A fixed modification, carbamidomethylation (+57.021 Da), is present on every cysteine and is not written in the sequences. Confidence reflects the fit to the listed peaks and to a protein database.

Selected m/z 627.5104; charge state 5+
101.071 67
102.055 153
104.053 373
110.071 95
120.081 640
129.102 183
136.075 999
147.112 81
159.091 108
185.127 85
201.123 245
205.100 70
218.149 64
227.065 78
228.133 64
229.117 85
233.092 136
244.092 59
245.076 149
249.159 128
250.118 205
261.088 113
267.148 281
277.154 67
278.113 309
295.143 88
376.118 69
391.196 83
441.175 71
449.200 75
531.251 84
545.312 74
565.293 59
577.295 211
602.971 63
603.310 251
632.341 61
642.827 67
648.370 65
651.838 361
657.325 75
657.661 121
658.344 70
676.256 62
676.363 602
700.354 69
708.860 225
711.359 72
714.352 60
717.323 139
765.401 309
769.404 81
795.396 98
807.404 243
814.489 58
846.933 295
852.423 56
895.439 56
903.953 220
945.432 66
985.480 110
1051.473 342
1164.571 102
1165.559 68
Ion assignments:
136.075  immonium Y
120.081  immonium F
676.363  b6+
104.053  immonium M
651.838  y12++
1051.473  b9+
765.401  y14++
278.113  int YN
846.933  y15++
603.310  y11++
201.123  y2-NH3+
807.404  b7+
708.860  y13++
903.953  y16++
577.295  b5+
250.118  int YN-CO
129.102  y1-H2O+
102.055  immonium E
245.076  int ED
233.092  int ME-CO
249.159  int LY-CO
657.661  y17+++ 13C
261.088  int ME
985.480  y17++
110.071  immonium H
229.117  int DL
391.196  int LYN
147.112  y1+
769.404  y7+
227.065  int ED-H2O
657.325  y17+++
449.200  int VFSD
545.312  y5+
441.175  int YNY
376.118  int MED
642.827  y12-H2O++
277.154  int LY
648.370  a6+
228.133  int IN
218.149  y2+
602.971  y16+++
632.341  y6+
895.439  y16-NH3++
Possible sequences: {"KVFSDVMEDLYNYINPHNGKHSPMVAK": "confident, 99%"}
Mass error: -0.2 ppm | Explained intensity: 82% | Bond coverage: 16 of 26 | Protein: Ribonucleoside-diphosphate reductase large subunit (RRM1, P23921) | Residues: 92-118 | Species: Homo sapiens

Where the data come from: The material is from Homo sapiens. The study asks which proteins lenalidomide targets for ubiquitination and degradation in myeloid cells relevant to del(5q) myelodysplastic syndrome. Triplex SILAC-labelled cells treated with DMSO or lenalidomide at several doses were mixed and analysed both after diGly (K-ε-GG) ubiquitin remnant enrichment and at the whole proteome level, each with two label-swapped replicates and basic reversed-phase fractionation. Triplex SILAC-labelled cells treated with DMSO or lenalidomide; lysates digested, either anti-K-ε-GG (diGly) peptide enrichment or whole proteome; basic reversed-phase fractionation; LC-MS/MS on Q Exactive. Sample conditions: extract: whole proteome; method: triplex SILAC (light/medium/heavy), basic reversed-phase fractionation, Q Exactive; silac mix: light lenalidomide 1 uM, medium lenalidomide 10 uM, heavy DMSO; fraction: 11. Proteolysis: trypsin. Fragmentation type: HCD.